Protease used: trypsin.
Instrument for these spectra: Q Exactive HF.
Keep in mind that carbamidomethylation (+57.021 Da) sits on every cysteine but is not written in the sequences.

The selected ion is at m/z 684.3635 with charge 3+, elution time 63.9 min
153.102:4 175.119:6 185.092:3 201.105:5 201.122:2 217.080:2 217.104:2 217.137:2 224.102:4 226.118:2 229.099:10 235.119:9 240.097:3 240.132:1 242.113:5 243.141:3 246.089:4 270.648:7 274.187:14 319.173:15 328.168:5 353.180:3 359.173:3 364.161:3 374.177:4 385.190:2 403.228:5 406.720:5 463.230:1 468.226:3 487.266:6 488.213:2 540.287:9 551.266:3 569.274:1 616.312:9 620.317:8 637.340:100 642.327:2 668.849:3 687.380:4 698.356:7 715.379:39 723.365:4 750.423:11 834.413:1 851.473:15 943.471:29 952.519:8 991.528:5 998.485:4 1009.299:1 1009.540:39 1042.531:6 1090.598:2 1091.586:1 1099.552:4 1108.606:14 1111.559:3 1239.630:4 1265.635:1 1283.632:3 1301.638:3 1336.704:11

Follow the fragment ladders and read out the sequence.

For the precursor at m/z 684.3635 in charge state 3+, the neutral mass is 2050.069 Da.

From the C-terminus, the y series, with water plus one proton (19.018) as its origin:
y1 175.119: +156.101 = R
y2 274.187: +99.068 = V
y3 403.228: +129.041 = E
y4 540.287: +137.059 = H
y5 637.340: +97.053 = P
y6 750.423: +113.083 = L/I
y7 851.473: +101.050 = T
y8 952.519: +101.046 = T
y9 1009.540: +57.021 = G
y10 1108.606: +99.066 = V
y12 1336.704: +228.098 = perhaps D + L/I, or E + V, or M + P, or N + N (order unknown)
Delta mass, final y ion to intact peptide (MH+): 714.37 = a stretch that the mass alone does not identify

Here is the b series, read from the N-terminus and starting from a proton (1.007):
b2 243.141: +242.134 = perhaps E + L/I, or K + N (order unknown)
b4 487.266: +244.125 = perhaps F + P, or L/I + M (order unknown)
b5 616.312: +129.046 = E
b6 715.379: +99.067 = V
b8 943.471: +228.092 = perhaps D + L/I, or E + V, or M + P, or N + N (order unknown)
b9 1042.531: +99.060 = V
b10 1099.552: +57.021 = G
b12 1301.638: +202.086 = perhaps A + M, or T + T (order unknown)

Reading, N- to C-terminus: [gap 242.134][gap 244.125]EV[gap 228.092]VGTTLPHEVR (unresolved stretches are given as masses). Leu and Ile weigh the same, so both are written L.

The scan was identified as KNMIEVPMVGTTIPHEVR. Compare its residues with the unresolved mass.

242.134 = KN (calculated 242.138)
244.125 = MI (calculated 244.125)
228.092 = PM (calculated 228.093)
Peptide mass: 2050.070 Da (calculated).

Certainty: 99%
Explained peaks: y1 = 175.119, int. PM-28 = 201.105, b2-17 = 226.118, int. PM = 229.099, int. PH = 235.119, b2 = 243.141, int. NM = 246.089, y4^2 = 270.648, y2 = 274.187, y5^2 = 319.173, int. VPM = 328.168, int. NMI = 359.173, int. PHE = 364.161, int. PMVG = 385.190, y3 = 403.228, b7^2 = 406.720, b8-18^2 = 463.230, b4 = 487.266, int. NMIE = 488.213, y4 = 540.287, b5 = 616.312, y5 = 637.340, b12-18^2 = 642.327, y12^2 = 668.849, a6 = 687.380, b6-17 = 698.356, b6 = 715.379, y6 = 750.423, y7 = 851.473, b8 = 943.471, y8 = 952.519, y9-18 = 991.528, y9 = 1009.540, b9 = 1042.531, y10-18 = 1090.598, y10-17 = 1091.586, b10 = 1099.552, y10 = 1108.606, b12-18 = 1283.632, b12 = 1301.638, y12 = 1336.704